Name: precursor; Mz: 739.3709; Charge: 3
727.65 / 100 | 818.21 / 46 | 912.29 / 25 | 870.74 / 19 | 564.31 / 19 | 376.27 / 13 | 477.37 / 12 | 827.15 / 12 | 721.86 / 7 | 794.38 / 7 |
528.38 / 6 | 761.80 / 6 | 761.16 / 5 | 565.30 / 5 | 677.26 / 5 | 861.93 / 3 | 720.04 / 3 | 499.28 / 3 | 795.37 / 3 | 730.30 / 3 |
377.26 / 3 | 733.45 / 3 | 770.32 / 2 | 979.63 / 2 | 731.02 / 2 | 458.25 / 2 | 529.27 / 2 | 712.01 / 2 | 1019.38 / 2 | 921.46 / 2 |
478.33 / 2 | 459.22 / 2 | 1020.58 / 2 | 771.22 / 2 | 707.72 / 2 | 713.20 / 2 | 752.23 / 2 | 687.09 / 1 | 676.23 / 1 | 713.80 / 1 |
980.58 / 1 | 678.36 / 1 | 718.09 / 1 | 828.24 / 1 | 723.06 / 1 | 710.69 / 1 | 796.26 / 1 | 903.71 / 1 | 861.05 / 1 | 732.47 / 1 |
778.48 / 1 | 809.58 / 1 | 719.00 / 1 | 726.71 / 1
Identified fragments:
y1	376.27
y2	477.37
y3	564.31
y11++	712.01
b6	794.38
b12++	720.04
b13++	770.32
b14++	827.15
b15++	870.74
b14-H2O++	818.21
b16-H2O++ or b16-NH3++	912.29
y1 iso1	377.26
y2 iso1	478.33
y3 iso1	565.30
b6 iso1	795.37
Peptide candidates:
1. [TMT6plex]-SDSFGAPEESDSTLSTK[TMT6plex]: 99%
Mods: a TMT 6/10/11-plex tag on the N-terminus and a TMT 6/10/11-plex tag on K17 | Elemental formula: C88[13C]8H152N20[15N]2O37 | Precursor error: +0.5 ppm | Intensity explained: 48% | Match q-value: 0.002 | Protein: NAC-alpha domain-containing protein 1 (Nacad, Q5SWP3)

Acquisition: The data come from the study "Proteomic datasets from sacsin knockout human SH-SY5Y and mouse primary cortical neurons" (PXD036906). In terms of species, the sample is from Mus musculus. Digestion of the proteins employed trypsin. Ion dissociation was performed by CID. The fragment scans are low resolution (about ±0.5 m/z).